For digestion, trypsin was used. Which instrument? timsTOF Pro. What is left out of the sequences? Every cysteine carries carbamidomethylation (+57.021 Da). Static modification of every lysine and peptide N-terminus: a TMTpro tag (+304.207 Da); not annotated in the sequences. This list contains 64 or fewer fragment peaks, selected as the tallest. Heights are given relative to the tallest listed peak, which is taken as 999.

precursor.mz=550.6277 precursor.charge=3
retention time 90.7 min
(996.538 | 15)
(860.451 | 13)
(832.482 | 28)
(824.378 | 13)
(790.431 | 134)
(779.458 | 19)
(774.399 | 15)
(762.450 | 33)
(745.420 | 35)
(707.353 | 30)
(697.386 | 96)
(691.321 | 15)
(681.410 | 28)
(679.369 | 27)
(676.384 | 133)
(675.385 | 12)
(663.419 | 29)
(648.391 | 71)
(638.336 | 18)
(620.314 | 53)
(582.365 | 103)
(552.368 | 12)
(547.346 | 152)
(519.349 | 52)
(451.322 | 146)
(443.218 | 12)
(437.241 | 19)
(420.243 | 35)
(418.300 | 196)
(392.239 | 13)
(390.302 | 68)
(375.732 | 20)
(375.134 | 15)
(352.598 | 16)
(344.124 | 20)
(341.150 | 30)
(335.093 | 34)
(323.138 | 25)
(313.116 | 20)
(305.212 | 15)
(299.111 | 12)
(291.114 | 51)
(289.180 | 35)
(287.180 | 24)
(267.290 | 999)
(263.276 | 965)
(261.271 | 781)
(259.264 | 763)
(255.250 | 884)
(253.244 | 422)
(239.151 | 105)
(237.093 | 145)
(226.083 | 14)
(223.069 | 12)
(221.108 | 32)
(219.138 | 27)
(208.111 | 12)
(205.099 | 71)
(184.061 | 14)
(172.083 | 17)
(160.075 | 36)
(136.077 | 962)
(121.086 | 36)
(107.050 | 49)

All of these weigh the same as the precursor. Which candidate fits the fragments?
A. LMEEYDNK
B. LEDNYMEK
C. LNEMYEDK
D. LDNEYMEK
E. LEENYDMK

E - LEENYDMK.

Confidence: firm
Marked peaks:
mz,ion
451.322,y1
582.365,y2
697.386,y3
860.451,y4
418.300,b1
547.346,b2
676.384,b3
790.431,b4
679.369,y3-H2O
390.302,a1
519.349,a2
648.391,a3
136.077,immonium Y